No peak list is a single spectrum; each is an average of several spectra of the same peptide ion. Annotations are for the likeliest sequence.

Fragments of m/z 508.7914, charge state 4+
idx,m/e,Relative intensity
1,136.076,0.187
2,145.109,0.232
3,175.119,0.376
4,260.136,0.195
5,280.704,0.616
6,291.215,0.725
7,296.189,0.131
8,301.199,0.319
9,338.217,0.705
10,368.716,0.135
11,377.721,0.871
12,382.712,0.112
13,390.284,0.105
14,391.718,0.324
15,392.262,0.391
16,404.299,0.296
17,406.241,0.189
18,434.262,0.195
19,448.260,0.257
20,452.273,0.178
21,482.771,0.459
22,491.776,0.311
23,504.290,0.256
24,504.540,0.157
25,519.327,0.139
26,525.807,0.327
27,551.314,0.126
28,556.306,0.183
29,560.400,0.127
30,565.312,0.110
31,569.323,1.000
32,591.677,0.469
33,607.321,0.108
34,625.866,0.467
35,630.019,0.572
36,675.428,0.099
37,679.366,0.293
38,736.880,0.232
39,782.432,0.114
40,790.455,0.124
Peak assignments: 136.076 imm. Y, 145.109 cleaved tag, 175.119 y1, 260.136 b1, 280.704 y3^2, 338.217 y4^2, 382.712 b4-H2O^2, 391.718 b4^2, 448.260 b5^2, 452.273 y6^2, 482.771 b6-H2O^2, 491.776 b6^2, 504.290 parent-H2O^4, 504.540 parent-NH3^4, 525.807 y7^2, 556.306 b7-H2O^2, 560.400 y3, 565.312 b7^2, 569.323 y8^2, 591.677 y12^3, 625.866 y9^2, 675.428 y4, 679.366 b9^2, 736.880 b10^2, 782.432 b4, 790.455 y5
Shortlist:
1. [iTRAQ4plex]-DK[iTRAQ4plex]SYLSFLDDIK[iTRAQ4plex]R | very strong
Theoretical neutral mass: 2031.1366 Da
Matched intensity: 65%
Backbone bonds with an ion: 9 of 12
Protein match: Apurinic-apyrimidinic endonuclease 1 (APN1, Q8IE02)
Protein's organism: Plasmodium falciparum
Order not shown by the fragments: K2-Y4, I11-K12

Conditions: The sample was sourced from Plasmodium falciparum. Fragmentation | HCD.